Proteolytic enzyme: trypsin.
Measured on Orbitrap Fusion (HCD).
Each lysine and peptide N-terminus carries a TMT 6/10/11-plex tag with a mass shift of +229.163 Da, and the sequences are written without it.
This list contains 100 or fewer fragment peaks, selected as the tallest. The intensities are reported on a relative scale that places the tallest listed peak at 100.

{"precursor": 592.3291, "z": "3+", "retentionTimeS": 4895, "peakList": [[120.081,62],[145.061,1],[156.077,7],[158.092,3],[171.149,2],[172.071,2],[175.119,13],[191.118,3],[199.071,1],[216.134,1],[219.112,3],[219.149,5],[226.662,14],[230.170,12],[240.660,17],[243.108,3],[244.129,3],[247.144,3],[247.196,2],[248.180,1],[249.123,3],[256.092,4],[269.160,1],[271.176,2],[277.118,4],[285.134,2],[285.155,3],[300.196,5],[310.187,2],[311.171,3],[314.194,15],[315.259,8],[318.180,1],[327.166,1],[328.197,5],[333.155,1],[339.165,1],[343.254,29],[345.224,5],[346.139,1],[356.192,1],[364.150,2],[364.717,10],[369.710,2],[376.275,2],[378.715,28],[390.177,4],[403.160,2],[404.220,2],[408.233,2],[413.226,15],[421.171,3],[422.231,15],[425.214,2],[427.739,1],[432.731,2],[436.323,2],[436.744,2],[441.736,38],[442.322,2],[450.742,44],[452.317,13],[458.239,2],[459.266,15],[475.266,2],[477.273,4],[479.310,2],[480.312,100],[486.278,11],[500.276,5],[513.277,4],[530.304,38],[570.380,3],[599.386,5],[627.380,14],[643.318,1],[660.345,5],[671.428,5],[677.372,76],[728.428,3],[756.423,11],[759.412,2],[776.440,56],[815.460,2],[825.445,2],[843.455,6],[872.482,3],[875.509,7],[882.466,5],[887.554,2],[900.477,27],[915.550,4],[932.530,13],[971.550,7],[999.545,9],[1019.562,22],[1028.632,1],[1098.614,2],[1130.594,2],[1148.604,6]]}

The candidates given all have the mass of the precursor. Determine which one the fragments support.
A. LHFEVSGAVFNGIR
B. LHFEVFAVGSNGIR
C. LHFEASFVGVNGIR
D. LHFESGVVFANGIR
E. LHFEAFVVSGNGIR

The answer is LHFESGVVFANGIR, option D.

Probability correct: 99%
Peaks accounted for:
480.31,b2
677.37,y6
120.08,immonium F
776.44,y7
450.74,b6(2+)
441.74,b6-H2O(2+)
530.30,y5
343.25,b1
378.72,b4(2+)
900.48,b6
1019.56,y10
240.66,b2(2+)
413.23,b5-H2O(2+)
314.19,b3(2+)
459.27,y4
422.23,b5(2+)
627.38,b3
932.53,y9
452.32,a2
175.12,y1
230.17,cleaved tag
756.42,b4
999.55,b7
315.26,a1
971.55,a7
875.51,y8
1148.60,y11
843.46,b5
882.47,b6-H2O
219.15,internal-VF-CO
660.35,y6-NH3
500.28,b7(2+)
345.22,y3
599.39,a3
328.20,y3-NH3
513.28,y5-NH3
390.18,internal-FANG
277.12,internal-FE
158.09,y1-NH3
247.14,internal-VF
728.43,a4
244.13,internal-SGV
249.12,internal-FE-CO
421.17,internal-FESG
191.12,internal-FA-CO
872.48,a6
243.11,internal-ANG
219.11,internal-FA
285.16,internal-NGI
759.41,y7-NH3
1098.61,b8
825.45,b5-H2O
285.13,internal-HF
271.18,y2-NH3
364.15,internal-FES
369.71,b4-H2O(2+)
815.46,a5
1130.59,y11-H2O
172.07,internal-NG
318.18,internal-VFA
333.16,internal-FAN
145.06,internal-SG
356.19,internal-ANGI
346.14,internal-FES-H2O